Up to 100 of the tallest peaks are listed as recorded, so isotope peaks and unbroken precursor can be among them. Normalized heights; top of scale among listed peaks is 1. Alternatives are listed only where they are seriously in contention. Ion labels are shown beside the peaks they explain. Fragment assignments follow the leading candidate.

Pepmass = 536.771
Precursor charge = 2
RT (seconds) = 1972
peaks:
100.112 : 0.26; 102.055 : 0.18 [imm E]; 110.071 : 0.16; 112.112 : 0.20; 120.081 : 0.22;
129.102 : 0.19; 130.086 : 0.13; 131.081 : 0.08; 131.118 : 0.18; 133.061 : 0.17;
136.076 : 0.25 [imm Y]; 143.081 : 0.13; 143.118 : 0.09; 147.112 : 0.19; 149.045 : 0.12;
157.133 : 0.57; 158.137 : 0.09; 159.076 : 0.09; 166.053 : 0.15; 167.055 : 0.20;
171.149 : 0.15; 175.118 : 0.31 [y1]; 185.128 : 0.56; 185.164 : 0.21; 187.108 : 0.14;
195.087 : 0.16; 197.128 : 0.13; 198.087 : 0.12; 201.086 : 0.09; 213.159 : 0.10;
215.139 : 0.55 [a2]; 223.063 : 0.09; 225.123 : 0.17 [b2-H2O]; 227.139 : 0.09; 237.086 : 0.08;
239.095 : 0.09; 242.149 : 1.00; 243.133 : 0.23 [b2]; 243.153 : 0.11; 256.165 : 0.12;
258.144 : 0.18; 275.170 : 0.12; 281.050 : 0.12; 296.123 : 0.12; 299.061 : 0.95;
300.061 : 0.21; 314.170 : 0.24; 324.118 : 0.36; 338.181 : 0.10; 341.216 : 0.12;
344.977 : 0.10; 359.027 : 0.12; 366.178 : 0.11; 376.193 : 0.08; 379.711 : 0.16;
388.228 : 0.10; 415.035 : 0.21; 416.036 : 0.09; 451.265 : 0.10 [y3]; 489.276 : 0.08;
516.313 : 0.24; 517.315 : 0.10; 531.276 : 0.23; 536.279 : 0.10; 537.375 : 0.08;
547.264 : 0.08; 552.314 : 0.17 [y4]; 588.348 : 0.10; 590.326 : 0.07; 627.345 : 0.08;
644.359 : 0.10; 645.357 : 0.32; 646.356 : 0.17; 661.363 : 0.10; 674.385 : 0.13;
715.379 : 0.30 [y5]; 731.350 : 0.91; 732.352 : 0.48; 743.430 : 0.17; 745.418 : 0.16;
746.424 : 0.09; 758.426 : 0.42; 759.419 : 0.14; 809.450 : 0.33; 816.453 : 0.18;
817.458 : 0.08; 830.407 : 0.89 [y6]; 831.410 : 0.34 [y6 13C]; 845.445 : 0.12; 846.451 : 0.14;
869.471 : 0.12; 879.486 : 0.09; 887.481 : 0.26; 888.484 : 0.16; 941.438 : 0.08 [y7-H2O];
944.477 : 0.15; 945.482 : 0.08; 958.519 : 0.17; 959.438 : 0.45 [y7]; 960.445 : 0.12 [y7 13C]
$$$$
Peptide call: IEDYTYLR (confidence 0.99)
Explained intensity: 20%; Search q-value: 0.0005; Protein: Haloalkane dehalogenase 1 (dhmA1, P9WMS3); Location: 93-100; Taxon: Mycobacterium tuberculosis; Neutral mass: 1071.527 Da

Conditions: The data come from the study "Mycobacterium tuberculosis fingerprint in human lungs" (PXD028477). The study covers Homo sapiens and Mycobacterium tuberculosis H37Rv. The sample: material: exhaled breath condensate; extract: total protein, trypsin digest. Proteins were digested with trypsin. Spectrometer: Q Exactive HF-X.